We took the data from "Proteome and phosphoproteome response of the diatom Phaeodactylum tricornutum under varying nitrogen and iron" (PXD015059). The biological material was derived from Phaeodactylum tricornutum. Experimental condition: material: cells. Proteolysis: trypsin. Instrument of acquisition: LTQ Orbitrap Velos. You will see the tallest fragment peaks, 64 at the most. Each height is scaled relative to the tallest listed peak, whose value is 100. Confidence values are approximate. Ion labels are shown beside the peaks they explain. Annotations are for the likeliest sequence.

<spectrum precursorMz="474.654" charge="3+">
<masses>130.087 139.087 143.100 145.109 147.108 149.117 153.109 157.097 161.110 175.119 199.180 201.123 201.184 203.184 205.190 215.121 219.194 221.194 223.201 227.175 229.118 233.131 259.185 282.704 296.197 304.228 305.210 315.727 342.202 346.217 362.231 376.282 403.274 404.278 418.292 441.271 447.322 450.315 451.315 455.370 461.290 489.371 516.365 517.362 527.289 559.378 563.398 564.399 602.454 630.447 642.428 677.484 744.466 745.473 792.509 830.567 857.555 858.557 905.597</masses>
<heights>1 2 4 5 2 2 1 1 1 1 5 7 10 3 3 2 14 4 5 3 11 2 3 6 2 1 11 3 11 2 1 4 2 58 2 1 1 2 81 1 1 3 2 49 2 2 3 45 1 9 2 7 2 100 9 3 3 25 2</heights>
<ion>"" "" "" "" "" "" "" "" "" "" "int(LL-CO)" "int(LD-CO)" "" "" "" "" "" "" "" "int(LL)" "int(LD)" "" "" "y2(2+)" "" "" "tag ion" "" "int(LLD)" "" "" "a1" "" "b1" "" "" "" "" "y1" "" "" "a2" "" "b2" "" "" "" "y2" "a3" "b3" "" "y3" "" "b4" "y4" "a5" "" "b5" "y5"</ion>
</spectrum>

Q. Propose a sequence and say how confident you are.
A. [iTRAQ8plex]-VLLDLLK[iTRAQ8plex]
Probability: 99%

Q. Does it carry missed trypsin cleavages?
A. There are none.

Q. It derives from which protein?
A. UBC core domain-containing protein (PTTT1_LOCUS44624, A0A8J9TW90), residues 219 to 225.

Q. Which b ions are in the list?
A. b1, b2, b3, b4 and b5.

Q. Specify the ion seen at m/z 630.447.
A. The ion b3 accounts for m/z 630.447: the first 3 residues (VLL), charge 1+.